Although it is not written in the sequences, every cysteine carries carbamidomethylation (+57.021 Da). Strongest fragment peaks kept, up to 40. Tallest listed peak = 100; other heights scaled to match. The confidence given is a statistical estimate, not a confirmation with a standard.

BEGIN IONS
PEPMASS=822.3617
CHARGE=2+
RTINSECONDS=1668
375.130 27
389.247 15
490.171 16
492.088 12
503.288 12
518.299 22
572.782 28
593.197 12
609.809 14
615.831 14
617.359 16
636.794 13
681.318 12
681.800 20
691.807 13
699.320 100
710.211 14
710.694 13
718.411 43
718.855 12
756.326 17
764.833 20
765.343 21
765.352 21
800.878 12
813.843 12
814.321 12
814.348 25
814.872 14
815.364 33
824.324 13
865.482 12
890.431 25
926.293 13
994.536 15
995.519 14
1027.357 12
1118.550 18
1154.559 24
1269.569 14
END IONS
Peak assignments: {"389.247": "y3", "518.299": "y4", "617.359": "y5", "718.411": "y6", "865.482": "y7", "994.536": "y8", "1154.559": "y9", "1269.569": "y10", "699.320": "y11++", "764.833": "y12++", "375.130": "b3", "926.293": "b7", "1027.357": "b8", "756.326": "y12-NH3++", "813.843": "p-NH3++"}
Best candidate: DMQDCEFTVENKK [99%]
Modified residues: only the fixed ones
Molecular formula: C67H106N18O26S2
Error: +7.4 ppm
Matched intensity: 47%
Backbone bonds with an ion: 10 of 12
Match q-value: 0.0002
Protein match: pyruvate, phosphate dikinase (NEF87_001511, A0ABY6HRP1)
Protein positions: 322-334
Precursor neutral mass: 1642.709 Da
Stretches of unproven order: N11-K13

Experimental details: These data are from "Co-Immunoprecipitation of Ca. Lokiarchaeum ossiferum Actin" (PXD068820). The sample under study is from Candidatus Lokiarchaeum ossiferum. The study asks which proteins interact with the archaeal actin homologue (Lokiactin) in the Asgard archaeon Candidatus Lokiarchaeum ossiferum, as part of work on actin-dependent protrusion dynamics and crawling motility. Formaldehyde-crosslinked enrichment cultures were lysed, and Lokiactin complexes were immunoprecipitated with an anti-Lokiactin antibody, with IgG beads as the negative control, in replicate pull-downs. Sample conditions: material: formaldehyde-crosslinked cell lysate; treatment: IgG beads (control); extract: immunoprecipitation, on-bead digest. The protein sample was treated with trypsin for digestion. Data were collected on timsTOF HT.